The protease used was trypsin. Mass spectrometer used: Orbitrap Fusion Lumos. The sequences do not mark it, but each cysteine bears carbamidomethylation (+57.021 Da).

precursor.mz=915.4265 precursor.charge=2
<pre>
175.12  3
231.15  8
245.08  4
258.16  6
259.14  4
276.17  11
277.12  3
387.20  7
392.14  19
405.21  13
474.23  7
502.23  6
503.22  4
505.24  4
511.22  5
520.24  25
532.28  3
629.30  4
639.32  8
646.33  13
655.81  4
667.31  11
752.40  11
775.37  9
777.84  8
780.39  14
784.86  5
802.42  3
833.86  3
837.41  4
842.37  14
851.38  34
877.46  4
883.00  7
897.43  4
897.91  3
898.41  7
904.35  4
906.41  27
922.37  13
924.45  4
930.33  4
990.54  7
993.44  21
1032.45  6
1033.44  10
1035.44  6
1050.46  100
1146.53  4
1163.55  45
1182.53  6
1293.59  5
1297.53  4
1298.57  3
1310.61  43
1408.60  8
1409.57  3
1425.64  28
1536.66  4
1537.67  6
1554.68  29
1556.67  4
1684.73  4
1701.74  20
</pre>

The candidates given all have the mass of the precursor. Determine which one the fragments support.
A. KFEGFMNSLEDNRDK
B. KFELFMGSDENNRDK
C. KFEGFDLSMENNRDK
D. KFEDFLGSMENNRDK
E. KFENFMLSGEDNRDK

Result: D, KFEDFLGSMENNRDK. b and y ions with a match: 11 for A, 13 for B, 17 for C, 24 for D and 11 for E.

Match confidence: very strong, 99%
Explained peaks: 1050.46 is y9; 1163.55 is y10; 1310.61 is y11; 851.38 is y14++; 1554.68 is y13; 1425.64 is y12; 906.41 is y7; 520.24 is b4; 993.44 is y8; 1701.74 is y14; 392.14 is internal-FED; 842.37 is b14++; 780.39 is b6; 646.33 is y5; 405.21 is b3; 276.17 is b2; 752.40 is a6; 667.31 is b5; 1033.44 is y9-NH3; 775.37 is y6; 777.84 is y13++; 639.32 is a5; 387.20 is b3-H2O; 502.23 is b4-H2O; 1537.67 is y13-NH3; 258.16 is b2-H2O; 1032.45 is y9-H2O; 784.86 is b13++; 1293.59 is y11-NH3; 629.30 is y5-NH3; 1684.73 is y14-NH3; 503.22 is b4-NH3; 245.08 is internal-ED; 837.41 is b7; 924.45 is b8; 1146.53 is y10-NH3; 655.81 is y11++; 259.14 is b2-NH3; 1298.57 is b11; 532.28 is y4; 833.86 is b14-NH3++; 277.12 is internal-FE